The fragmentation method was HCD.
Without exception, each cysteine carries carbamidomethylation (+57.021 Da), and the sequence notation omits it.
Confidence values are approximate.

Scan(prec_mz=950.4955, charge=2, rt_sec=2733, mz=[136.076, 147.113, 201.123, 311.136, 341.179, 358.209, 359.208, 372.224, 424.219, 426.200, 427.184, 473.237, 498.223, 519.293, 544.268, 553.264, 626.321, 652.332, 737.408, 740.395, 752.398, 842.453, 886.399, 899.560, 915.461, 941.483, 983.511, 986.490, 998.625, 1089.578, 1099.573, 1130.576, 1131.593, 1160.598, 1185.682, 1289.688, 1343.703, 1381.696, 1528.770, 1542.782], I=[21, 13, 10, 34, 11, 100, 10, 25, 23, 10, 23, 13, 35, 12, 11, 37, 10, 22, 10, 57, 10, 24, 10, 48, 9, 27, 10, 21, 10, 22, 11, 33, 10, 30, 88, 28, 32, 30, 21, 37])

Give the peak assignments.
| m/z | ion |
|---|---|
| 147.113 | y1 +K |
| 358.209 | y3 +PN |
| 473.237 | y4 +D |
| 544.268 | y5 +A |
| 740.395 | y7 +PV |
| 983.511 | y9 +KD |
| 1130.576 | y10 +F |
| 1343.703 | y12 +NV |
| 842.453 | y16 2+ |
| 1160.598 | b11 |
| 1542.782 | b15 |
| 341.179 | y3-NH3 |
| 626.321 | y6-NH3 |
| 426.200 | b5-H2O |
| 427.184 | b5-NH3 |
| 752.398 | b8-H2O |
| 941.483 | p-H2O 2+ |

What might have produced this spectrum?
TN(deam)GLGINVFKDPVADPNK [secure, 99%]

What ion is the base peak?
The peak at m/z 358.209 is assigned to y3, which represents the last 3 residues (PNK), charge 1+.

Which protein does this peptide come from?
Nicotinamide phosphoribosyltransferase (NAMPT, P43490), residues 406 to 423.

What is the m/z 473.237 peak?
What appears at m/z 473.237 is y4, namely the last 4 residues (DPNK), charge 1+.

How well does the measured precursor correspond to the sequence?
The calculated m/z comes out at 950.4942, for an error of +1.4 ppm.